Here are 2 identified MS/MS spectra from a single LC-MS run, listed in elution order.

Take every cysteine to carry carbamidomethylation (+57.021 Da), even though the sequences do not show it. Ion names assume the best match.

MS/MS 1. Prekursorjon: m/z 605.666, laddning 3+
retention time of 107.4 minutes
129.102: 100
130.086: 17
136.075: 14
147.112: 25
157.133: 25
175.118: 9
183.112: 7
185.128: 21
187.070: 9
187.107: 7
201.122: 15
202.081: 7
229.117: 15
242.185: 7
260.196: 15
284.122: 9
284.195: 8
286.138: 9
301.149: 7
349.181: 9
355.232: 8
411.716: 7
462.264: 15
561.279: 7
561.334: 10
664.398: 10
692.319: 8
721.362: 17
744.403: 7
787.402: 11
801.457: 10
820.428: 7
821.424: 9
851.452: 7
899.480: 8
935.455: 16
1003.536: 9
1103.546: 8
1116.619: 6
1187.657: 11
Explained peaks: 147.112: y1 +K | 260.196: y2 +L | 664.398: y6 | 801.457: y7 +H | 787.402: y14^2 | 851.452: y15^2 +K | 242.185: b2 +LK | 129.102: y1-18 | 130.086: y1-17
Hits:
#1 LKGEVMDLQHGSLFLK, 90%
#2 LDVSNVALDTERLELK, 5%
More than one peptide fits the precursor and some of the fragments.
Theoretical neutral mass: 1813.9760 Da; Neutral mass: 1813.976 Da; Stretches of unproven order: G3-Q9, G11-F14

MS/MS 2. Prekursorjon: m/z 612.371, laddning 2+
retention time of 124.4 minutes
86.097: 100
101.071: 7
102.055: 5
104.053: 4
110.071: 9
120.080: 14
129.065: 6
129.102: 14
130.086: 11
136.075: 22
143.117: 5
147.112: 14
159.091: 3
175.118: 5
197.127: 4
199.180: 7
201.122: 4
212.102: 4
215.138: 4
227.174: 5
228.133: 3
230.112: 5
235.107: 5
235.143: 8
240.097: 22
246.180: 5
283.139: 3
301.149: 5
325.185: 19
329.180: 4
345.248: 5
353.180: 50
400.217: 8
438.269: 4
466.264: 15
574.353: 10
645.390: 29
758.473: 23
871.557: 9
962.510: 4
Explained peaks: 147.112: y1 +K | 246.180: y2 +V | 345.248: y3 +V | 574.353: y5 +TQ | 645.390: y6 +A | 758.473: y7 +L | 871.557: y8 +L | 240.097: b2 +[Gln->pyro-Glu]-QQ | 353.180: b3 +I | 466.264: b4 +L | 129.102: y1-18 | 130.086: y1-17 | 212.102: a2 | 325.185: a3 | 438.269: a4 | 199.180: int IL-28 | 227.174: int IL | 228.133: int QV | 230.112: int TQ | 283.139: int ATQ-18 | 301.149: int ATQ | 329.180: int TQV | 400.217: int ATQV | 86.097: immonium L/I | 101.071: immonium Q
Hits:
#1 [Gln->pyro-Glu]-QQILLATQVVK, 99%
Theoretical neutral mass: 1222.7285 Da; Neutral mass: 1222.727 Da; Stretches of unproven order: Q1-Q2, T7-Q8

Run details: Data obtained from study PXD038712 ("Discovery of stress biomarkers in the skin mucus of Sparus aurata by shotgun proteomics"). Organism: Sparus aurata. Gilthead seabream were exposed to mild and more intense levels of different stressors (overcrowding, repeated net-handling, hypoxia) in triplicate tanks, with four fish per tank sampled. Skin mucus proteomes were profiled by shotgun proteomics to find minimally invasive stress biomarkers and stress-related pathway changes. Recorded for this sample: material: skin mucus; treatment: hypoxia. Enzymatic digestion was performed using trypsin. Instrument for these spectra: Q Exactive.